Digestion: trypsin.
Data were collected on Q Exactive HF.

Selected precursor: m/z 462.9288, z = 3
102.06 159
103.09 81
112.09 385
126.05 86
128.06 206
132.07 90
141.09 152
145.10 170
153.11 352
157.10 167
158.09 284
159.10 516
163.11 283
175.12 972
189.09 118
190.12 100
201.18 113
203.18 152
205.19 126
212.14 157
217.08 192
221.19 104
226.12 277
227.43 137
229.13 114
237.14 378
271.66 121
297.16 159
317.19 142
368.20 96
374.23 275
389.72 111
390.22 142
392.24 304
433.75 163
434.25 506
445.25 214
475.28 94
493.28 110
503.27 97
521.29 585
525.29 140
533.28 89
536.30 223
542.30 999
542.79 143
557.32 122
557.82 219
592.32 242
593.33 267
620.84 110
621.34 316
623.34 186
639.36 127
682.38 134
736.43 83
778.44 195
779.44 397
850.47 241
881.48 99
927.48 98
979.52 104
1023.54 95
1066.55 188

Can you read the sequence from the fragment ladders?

Precursor m/z 462.9288, charge 3+, neutral mass 1385.765 Da.

y ladder from the C-terminus, baseline water + proton = 19.018:
y1 175.12: +156.10 = R
y3 317.19: +142.07 = perhaps A + A
y4 445.25: +128.06 = Q
y5 542.30: +97.05 = P
Interval from the last y ion to the full peptide (MH+): 844.47 = an open gap

b ladder from the N-terminus, baseline proton = 1.007:
b1 392.24: +391.23 = S with the terminal +304.21
b2 521.29: +129.05 = E
b3 592.32: +71.03 = A

Given the precursor mass, the b ion at 592.32 and the y ion at 542.30 break bonds that are 253.16 apart: a gap consistent with P + R

Combined: (+304.21)-SEA<gap 253.16>PQ<gap 142.07>R. These steps give only the mass of each gap.

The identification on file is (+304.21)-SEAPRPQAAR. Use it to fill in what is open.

PR accounts for the 253.16 gap (calc. 253.154).
AA accounts for the 142.07 gap (calc. 142.074).
Calculated mass 1385.768 Da; observed 1385.765 Da.

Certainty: 99%
Assigned peaks: {"175.12": "y1 +R", "317.19": "y3 +AA", "445.25": "y4 +Q", "542.30": "y5 +P", "271.66": "y5++", "433.75": "y8++ +APR", "392.24": "b1 +(+304.21)-S", "521.29": "b2 +E", "592.32": "b3 +A", "158.09": "y1-NH3", "229.13": "y2-NH3", "525.29": "y5-NH3", "778.44": "y7-NH3", "389.72": "y7-NH3++", "503.27": "b2-H2O", "493.28": "a2", "297.16": "int. PQA", "621.34": "int. PRPQAA", "102.06": "imm E", "112.09": "imm R-NH3"}